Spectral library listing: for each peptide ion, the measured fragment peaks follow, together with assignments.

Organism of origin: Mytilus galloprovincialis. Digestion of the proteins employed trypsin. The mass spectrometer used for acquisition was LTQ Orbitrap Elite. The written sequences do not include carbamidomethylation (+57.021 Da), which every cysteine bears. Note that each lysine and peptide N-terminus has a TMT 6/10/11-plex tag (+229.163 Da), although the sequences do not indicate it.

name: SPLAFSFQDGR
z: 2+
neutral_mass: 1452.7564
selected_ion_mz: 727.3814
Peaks
100.049 -> I=2, 101.070 -> I=4 = imm Q, 110.070 -> I=2, 112.086 -> I=5 = imm R-NH3,
115.086 -> I=3, 116.070 -> I=3, 120.080 -> I=41 = imm F, 159.090 -> I=8,
165.101 -> I=3, 172.106 -> I=4, 173.091 -> I=4, 173.149 -> I=9,
175.118 -> I=23 = y1, 175.155 -> I=4, 183.148 -> I=21, 185.091 -> I=3,
186.152 -> I=10, 188.158 -> I=14, 198.086 -> I=3, 207.112 -> I=12,
211.143 -> I=21, 215.112 -> I=12 = y2-NH3, 219.112 -> I=4, 230.169 -> I=100 = whole tag,
232.139 -> I=97 = y2, 235.106 -> I=7, 244.091 -> I=5, 248.179 -> I=4,
251.246 -> I=50, 253.240 -> I=49, 253.253 -> I=47, 255.247 -> I=49,
257.253 -> I=49, 257.266 -> I=42, 259.260 -> I=53, 259.273 -> I=43,
261.267 -> I=46, 276.133 -> I=5, 282.180 -> I=29 = PLA internal, 287.190 -> I=4,
289.205 -> I=42 = a1, 298.175 -> I=4, 299.191 -> I=4, 306.143 -> I=5 = AFS internal,
312.128 -> I=4, 315.175 -> I=18, 317.200 -> I=42 = b1, 330.139 -> I=6 = y3-NH3,
347.164 -> I=6 = y3, 351.309 -> I=8, 352.252 -> I=4, 363.165 -> I=4 = SFQ internal,
364.162 -> I=2, 369.211 -> I=4, 381.226 -> I=3, 384.242 -> I=6,
391.158 -> I=4 = FQD internal, 401.251 -> I=4, 414.252 -> I=3 = b2, 429.246 -> I=3 = PLAF internal,
457.323 -> I=3, 458.196 -> I=4 = y4-NH3, 473.326 -> I=3, 475.222 -> I=4 = y4,
478.191 -> I=3 = SFQD internal, 488.282 -> I=2, 498.268 -> I=3, 499.340 -> I=13 = a3,
516.277 -> I=5 = PLAFS internal, 527.335 -> I=25 = b3, 570.377 -> I=7 = a4, 575.256 -> I=4,
598.372 -> I=39 = b4, 622.291 -> I=7 = y5, 624.848 -> I=4, 709.321 -> I=11 = y6,
717.412 -> I=3, 717.444 -> I=6 = a5, 745.439 -> I=16 = b5, 776.377 -> I=4,
804.473 -> I=5 = a6, 814.460 -> I=10 = b6-H2O, 832.470 -> I=14 = b6, 856.387 -> I=11 = y7,
906.417 -> I=2, 927.427 -> I=19 = y8, 951.534 -> I=3, 1040.510 -> I=11 = y9,
1119.532 -> I=4, 1137.559 -> I=38 = y10, 1222.600 -> I=4, 1224.592 -> I=10,
1278.597 -> I=3, 1279.599 -> I=7, 1281.606 -> I=4, 1295.633 -> I=8,
1296.629 -> I=38, 1298.643 -> I=5, 1299.642 -> I=23, 1453.751 -> I=7 = precursor
//
Match confidence: 99%

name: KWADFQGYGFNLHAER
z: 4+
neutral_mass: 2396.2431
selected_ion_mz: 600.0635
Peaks
101.069 -> I=7 = imm Q, 110.070 -> I=38 = imm H, 120.080 -> I=76 = imm F, 136.074 -> I=48 = imm Y,
159.090 -> I=4 = imm W, 173.148 -> I=4, 175.118 -> I=25 = y1, 177.101 -> I=6 = GF-CO internal,
181.107 -> I=3 = HA-CO internal, 183.112 -> I=6, 193.096 -> I=5, 199.179 -> I=9,
200.138 -> I=11 = NL-CO internal, 205.095 -> I=3 = GF internal, 207.111 -> I=9, 209.102 -> I=12 = HA internal,
211.106 -> I=4, 227.174 -> I=6, 228.095 -> I=4, 228.133 -> I=33 = NL internal,
230.169 -> I=33 = whole tag, 235.106 -> I=5, 248.179 -> I=7, 251.148 -> I=4 = LH internal,
251.246 -> I=42, 253.240 -> I=50, 255.247 -> I=38, 255.259 -> I=40,
256.631 -> I=7 = y4²⁺, 257.253 -> I=30, 259.260 -> I=23, 259.272 -> I=19,
261.266 -> I=22, 294.215 -> I=3 = b1²⁺, 296.194 -> I=6, 304.159 -> I=7 = y2,
341.215 -> I=5, 345.194 -> I=4, 345.222 -> I=5, 365.235 -> I=4,
375.196 -> I=32 = y3, 376.273 -> I=18, 383.739 -> I=4, 422.772 -> I=4 = b3²⁺,
444.293 -> I=4, 473.324 -> I=15, 479.784 -> I=6, 495.227 -> I=6 = y4-NH3,
512.254 -> I=34 = y4, 513.330 -> I=10, 553.819 -> I=10 = b5²⁺, 570.351 -> I=17,
587.374 -> I=4, 587.421 -> I=3 = b1, 625.334 -> I=11 = y5, 669.418 -> I=7,
739.379 -> I=11 = y6, 740.479 -> I=6, 750.344 -> I=4, 766.470 -> I=24,
886.440 -> I=4 = y7, 943.469 -> I=13 = y8, 959.568 -> I=100 = b4, 1011.564 -> I=5,
1078.631 -> I=13, 1123.656 -> I=17, 1206.694 -> I=13 = a6, 1234.688 -> I=18 = b6,
1291.709 -> I=43 = b7, 1426.774 -> I=10, 1511.791 -> I=14 = b9
//
Match confidence: 99%

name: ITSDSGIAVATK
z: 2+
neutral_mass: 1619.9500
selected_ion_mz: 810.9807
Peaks
136.075 -> I=4, 173.149 -> I=4, 176.160 -> I=3, 186.153 -> I=4,
188.159 -> I=7, 229.166 -> I=3, 230.170 -> I=100 = whole tag, 253.241 -> I=41,
253.253 -> I=50, 257.255 -> I=55, 257.267 -> I=48, 259.261 -> I=59,
259.274 -> I=50, 261.268 -> I=63, 315.258 -> I=24 = a1, 343.253 -> I=18 = b1,
344.212 -> I=4, 376.275 -> I=14 = y1, 444.301 -> I=9 = b2, 477.322 -> I=14 = y2,
548.359 -> I=18 = y3, 646.359 -> I=26 = b4, 647.427 -> I=7 = y4, 718.464 -> I=11 = y5,
733.392 -> I=5 = b5, 790.412 -> I=29 = b6, 875.501 -> I=12 = a7, 903.497 -> I=21 = b7,
974.535 -> I=20 = b8, 1073.601 -> I=12 = b9, 1462.834 -> I=5, 1463.827 -> I=6
//
Match confidence: 99%

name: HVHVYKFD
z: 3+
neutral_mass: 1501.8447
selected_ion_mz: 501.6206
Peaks
110.071 -> I=83 = imm H, 120.080 -> I=9 = imm F, 136.075 -> I=8 = imm Y, 143.139 -> I=2,
147.080 -> I=2, 149.087 -> I=2, 166.061 -> I=3, 170.121 -> I=2,
173.149 -> I=5, 175.119 -> I=3, 175.156 -> I=3, 184.118 -> I=2 = b1²⁺,
186.153 -> I=2, 188.159 -> I=6, 193.145 -> I=2, 209.103 -> I=2,
209.139 -> I=13, 220.108 -> I=1, 229.166 -> I=3, 230.170 -> I=100 = whole tag,
235.144 -> I=2, 237.134 -> I=6, 245.180 -> I=5, 248.180 -> I=4,
251.247 -> I=41, 253.254 -> I=41, 255.260 -> I=40, 257.255 -> I=49,
259.261 -> I=45, 259.273 -> I=41, 261.268 -> I=54, 279.178 -> I=2,
301.244 -> I=2, 313.243 -> I=2, 329.238 -> I=3, 330.270 -> I=5,
331.217 -> I=4, 331.253 -> I=2, 337.718 -> I=2, 339.234 -> I=14 = a1,
351.310 -> I=7, 351.716 -> I=2 = b4²⁺, 365.239 -> I=3, 366.224 -> I=2,
367.228 -> I=72 = b1, 375.271 -> I=1, 375.293 -> I=2, 376.275 -> I=19,
382.187 -> I=1, 386.260 -> I=14, 393.234 -> I=2, 414.255 -> I=2,
438.301 -> I=14 = a2, 447.312 -> I=9, 465.294 -> I=2, 466.269 -> I=2,
466.296 -> I=71 = b2, 473.293 -> I=7, 477.339 -> I=1, 489.358 -> I=3,
493.333 -> I=1, 521.326 -> I=8, 533.327 -> I=2, 549.321 -> I=3,
559.365 -> I=3, 560.395 -> I=4, 562.337 -> I=2, 575.360 -> I=49 = a3,
576.355 -> I=2, 586.375 -> I=2, 592.401 -> I=2, 603.355 -> I=34 = b3,
612.353 -> I=2, 620.397 -> I=2 = VYK internal, 628.386 -> I=2, 638.370 -> I=16 = y3,
640.351 -> I=2, 640.398 -> I=3, 659.407 -> I=2, 668.393 -> I=2 = YKF internal,
673.407 -> I=20, 675.422 -> I=2, 686.404 -> I=1, 702.422 -> I=2 = b4,
767.463 -> I=2 = VYKF internal, 783.424 -> I=2 = y4-H2O, 801.432 -> I=26 = y4, 845.526 -> I=2,
846.526 -> I=4, 849.531 -> I=3, 900.506 -> I=6 = y5, 980.528 -> I=1,
1142.896 -> I=1, 1145.691 -> I=4, 1188.792 -> I=1, 1194.965 -> I=2,
1200.925 -> I=2, 1293.597 -> I=1, 1488.449 -> I=1, 1511.010 -> I=1
//
Match confidence: 90%

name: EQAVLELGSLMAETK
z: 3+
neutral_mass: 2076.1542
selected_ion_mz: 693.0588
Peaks
102.054 -> I=7 = imm E, 102.622 -> I=3, 104.053 -> I=6 = imm M, 104.402 -> I=3,
108.823 -> I=3, 110.071 -> I=3, 111.613 -> I=3, 112.447 -> I=3,
115.419 -> I=3, 135.105 -> I=3, 136.076 -> I=4, 143.991 -> I=3,
144.101 -> I=12, 144.562 -> I=3, 157.875 -> I=3, 169.133 -> I=3,
171.112 -> I=3 = AV internal, 172.096 -> I=3, 173.462 -> I=3, 175.090 -> I=3,
197.128 -> I=4, 199.643 -> I=3, 201.123 -> I=6 = SL internal, 204.144 -> I=3,
215.139 -> I=7 = LE-CO internal, 230.170 -> I=39 = whole tag, 230.598 -> I=3, 240.134 -> I=11,
243.133 -> I=13 = LE internal, 251.247 -> I=16, 253.254 -> I=59, 255.248 -> I=18,
255.260 -> I=13, 257.255 -> I=16, 259.261 -> I=15, 259.273 -> I=12,
263.869 -> I=4, 268.381 -> I=3, 285.396 -> I=3, 290.203 -> I=3,
293.338 -> I=4, 301.971 -> I=3, 327.701 -> I=2, 359.212 -> I=5 = b1,
376.275 -> I=22 = y1, 402.075 -> I=4, 409.436 -> I=3, 433.927 -> I=3,
436.487 -> I=4, 438.917 -> I=4, 450.754 -> I=4, 477.322 -> I=22 = y2,
487.271 -> I=11 = b2, 526.618 -> I=4, 530.313 -> I=10 = a3, 535.942 -> I=5,
558.307 -> I=64 = b3, 588.354 -> I=10 = y3-H2O, 601.763 -> I=4, 606.366 -> I=22 = y3,
629.378 -> I=11 = a4, 657.375 -> I=100 = b4, 659.391 -> I=15 = y4-H2O, 664.369 -> I=5,
677.400 -> I=37 = y4, 698.758 -> I=5, 727.674 -> I=4, 738.418 -> I=4,
770.459 -> I=55 = b5, 790.423 -> I=6, 808.437 -> I=12 = y5, 811.642 -> I=4,
813.586 -> I=5, 871.508 -> I=7 = a6, 899.501 -> I=86 = b6, 980.083 -> I=6,
1012.580 -> I=7 = b7, 1066.557 -> I=5, 1070.602 -> I=7, 1071.386 -> I=5,
1111.312 -> I=5, 1111.539 -> I=5, 1138.636 -> I=17 = b9-H2O, 1154.609 -> I=5,
1200.558 -> I=5, 1291.649 -> I=7, 1294.591 -> I=6, 1391.425 -> I=6,
1424.100 -> I=5, 1447.760 -> I=6, 1457.345 -> I=5, 1479.545 -> I=5,
1563.657 -> I=6, 1566.179 -> I=6, 1595.360 -> I=6, 1821.922 -> I=8
//
Match confidence: 99%